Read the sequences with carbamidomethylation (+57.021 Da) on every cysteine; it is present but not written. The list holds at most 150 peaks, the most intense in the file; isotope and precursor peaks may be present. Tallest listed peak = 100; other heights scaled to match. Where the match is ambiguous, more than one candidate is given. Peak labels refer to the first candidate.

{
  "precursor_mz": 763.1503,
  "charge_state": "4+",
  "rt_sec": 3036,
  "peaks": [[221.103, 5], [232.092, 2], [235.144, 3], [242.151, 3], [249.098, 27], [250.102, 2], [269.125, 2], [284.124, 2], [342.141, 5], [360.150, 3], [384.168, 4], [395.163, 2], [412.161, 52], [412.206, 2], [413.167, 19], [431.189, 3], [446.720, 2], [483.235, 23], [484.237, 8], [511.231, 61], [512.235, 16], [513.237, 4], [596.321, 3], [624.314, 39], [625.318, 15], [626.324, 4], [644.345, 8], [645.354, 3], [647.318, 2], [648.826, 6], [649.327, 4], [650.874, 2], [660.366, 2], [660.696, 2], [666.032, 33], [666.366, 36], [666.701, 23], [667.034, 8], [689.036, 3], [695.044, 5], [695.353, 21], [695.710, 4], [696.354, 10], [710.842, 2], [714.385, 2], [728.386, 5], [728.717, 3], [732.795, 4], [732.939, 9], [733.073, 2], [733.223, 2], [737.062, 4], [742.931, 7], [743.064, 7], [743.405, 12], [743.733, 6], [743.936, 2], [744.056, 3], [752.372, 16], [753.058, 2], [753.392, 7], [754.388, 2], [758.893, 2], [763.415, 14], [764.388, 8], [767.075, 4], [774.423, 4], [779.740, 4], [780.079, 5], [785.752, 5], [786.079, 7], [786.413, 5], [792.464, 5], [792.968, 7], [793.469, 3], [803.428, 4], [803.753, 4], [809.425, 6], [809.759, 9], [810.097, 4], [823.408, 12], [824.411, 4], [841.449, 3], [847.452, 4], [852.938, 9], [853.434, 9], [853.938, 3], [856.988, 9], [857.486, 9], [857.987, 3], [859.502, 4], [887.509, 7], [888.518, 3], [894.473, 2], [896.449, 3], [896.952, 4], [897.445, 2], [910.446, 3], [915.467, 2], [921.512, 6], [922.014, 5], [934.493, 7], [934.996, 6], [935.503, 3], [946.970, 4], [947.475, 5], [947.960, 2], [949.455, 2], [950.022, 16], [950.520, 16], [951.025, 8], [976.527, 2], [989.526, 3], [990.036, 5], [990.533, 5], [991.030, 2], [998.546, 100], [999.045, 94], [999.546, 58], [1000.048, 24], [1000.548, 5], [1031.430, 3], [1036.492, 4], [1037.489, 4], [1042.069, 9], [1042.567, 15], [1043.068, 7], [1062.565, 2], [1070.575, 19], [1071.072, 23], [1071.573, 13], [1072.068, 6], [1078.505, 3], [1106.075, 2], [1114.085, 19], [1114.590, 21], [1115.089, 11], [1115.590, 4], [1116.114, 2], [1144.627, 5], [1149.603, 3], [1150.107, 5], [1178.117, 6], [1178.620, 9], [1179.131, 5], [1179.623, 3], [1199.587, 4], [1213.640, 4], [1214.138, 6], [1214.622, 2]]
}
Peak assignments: y8 = 859.50 | y11 = 1144.63 | y12^2 = 650.87 | y14^2 = 742.93 | y15^2 = 792.46 | y16^2 = 856.99 | y17^2 = 921.51 | y18^2 = 950.02 | y19^2 = 998.55 | y19^3 = 666.03 | y20^2 = 1042.07 | y20^3 = 695.04 | y21^2 = 1070.58 | y22^2 = 1114.09 | y22^3 = 743.06 | y23^2 = 1149.60 | y24^2 = 1178.12 | y24^3 = 785.75 | y25^2 = 1213.64 | y25^3 = 809.43 | y28^3 = 934.49 | b2 = 249.10 | b3 = 412.16 | b4 = 511.23 | b5 = 624.31 | b6 = 695.35 | b7 = 752.37 | b8 = 823.41 | b8^2 = 412.21 | b9 = 910.45 | y19-H2O^2 = 989.53 | y19-NH3^2 = 990.04 | b9-H2O^2 = 446.72 | b10-H2O = 949.46 | b11-H2O = 1036.49 | a2 = 221.10 | a3 = 384.17 | a4 = 483.24 | a5 = 596.32 | prec-NH3^4 = 758.89 | internal-SGS = 232.09 | internal-LAG = 242.15 | internal-PGE = 284.12 | internal-PGEE = 413.17 | internal-PGEEV = 512.24 | b2 13C = 250.10 | a4 13C = 484.24 | internal-PGEEV 13C = 513.24 | b5 13C = 625.32 | b5 13C2 = 626.32 | y19^3 13C = 666.37 | y19^3 13C2 = 666.70 | y19^3 13C3 = 667.03 | b6 13C = 696.35 | y22^3 13C = 743.41 | y22^3 13C2 = 743.73 | y15^2 13C = 792.97 | y15^2 13C2 = 793.47 | y25^3 13C = 809.76 | y25^3 13C2 = 810.10 | b8 13C = 824.41 | y16^2 13C = 857.49 | y16^2 13C2 = 857.99 | y17^2 13C = 922.01 | y18^2 13C = 950.52 | y18^2 13C2 = 951.03 | y19-NH3^2 13C = 990.53 | y19-NH3^2 13C2 = 991.03 | y19^2 13C = 999.05 | y19^2 13C2 = 999.55 | y19^2 13C3 = 1000.05 | b11-H2O 13C = 1037.49 | y20^2 13C = 1042.57 | y20^2 13C2 = 1043.07 | y21^2 13C = 1071.07 | y21^2 13C2 = 1071.57 | y21^2 13C3 = 1072.07 | y22^2 13C = 1114.59 | y22^2 13C2 = 1115.09 | y22^2 13C3 = 1115.59 | y23^2 13C = 1150.11 | y24^2 13C = 1178.62 | y24^2 13C2 = 1179.13 | y24^2 13C3 = 1179.62 | y25^2 13C = 1214.14
Likeliest peptide: (-17.03)-QHYVLAGASGSPGEEVAIRPSTAPRSVTTK
Est. probability: 0.99
Modifications: cyclisation to pyroglutamate on the N-terminus; Molecular formula: C132H213N39O44; Calculated monoisotopic mass: 3048.5629 Da; Precursor mass error: +3.0 ppm; Protein: Huntingtin-interacting protein 1-related protein (HIP1R, O75146); Residues: 1007-1036; Residues whose order the peaks leave open: Q1-H2, A17-I18, P20-T22, A23-K30

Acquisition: Source species: Homo sapiens. Digestion was done with trypsin. The fragmentation method was HCD.